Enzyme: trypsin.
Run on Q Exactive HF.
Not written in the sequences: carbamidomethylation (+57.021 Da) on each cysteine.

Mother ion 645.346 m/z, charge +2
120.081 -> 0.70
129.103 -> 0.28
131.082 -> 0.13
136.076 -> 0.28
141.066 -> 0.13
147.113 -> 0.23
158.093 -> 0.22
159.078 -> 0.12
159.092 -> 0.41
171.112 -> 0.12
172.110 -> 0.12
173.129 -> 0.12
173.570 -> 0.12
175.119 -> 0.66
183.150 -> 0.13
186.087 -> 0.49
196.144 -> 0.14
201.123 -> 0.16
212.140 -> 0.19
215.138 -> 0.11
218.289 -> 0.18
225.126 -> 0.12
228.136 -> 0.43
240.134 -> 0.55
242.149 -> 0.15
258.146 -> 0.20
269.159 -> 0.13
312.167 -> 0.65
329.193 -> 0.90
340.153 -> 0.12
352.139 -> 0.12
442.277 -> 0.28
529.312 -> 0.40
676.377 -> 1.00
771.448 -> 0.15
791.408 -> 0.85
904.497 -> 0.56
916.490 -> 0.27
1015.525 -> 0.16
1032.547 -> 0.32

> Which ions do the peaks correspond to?
175.119 = y1 +R | 329.193 = y3 +PG | 442.277 = y4 +L | 529.312 = y5 +S | 676.377 = y6 +F | 791.408 = y7 +D | 904.497 = y8 +L | 1032.547 = y9 +Q | 159.078 = b2 +GT | 258.146 = b3 +V | 158.093 = y1-17 | 312.167 = y3-17 | 1015.525 = y9-17 | 141.066 = b2-18 | 240.134 = b3-18 | 131.082 = a2 | 173.129 = int. TV-28 | 201.123 = int. TV | 228.136 = int. VQ | 242.149 = int. QL | 120.081 = imm. F

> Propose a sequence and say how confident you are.
GTVQLDFSLPGR
Confidence: 0.99
Other contenders: none close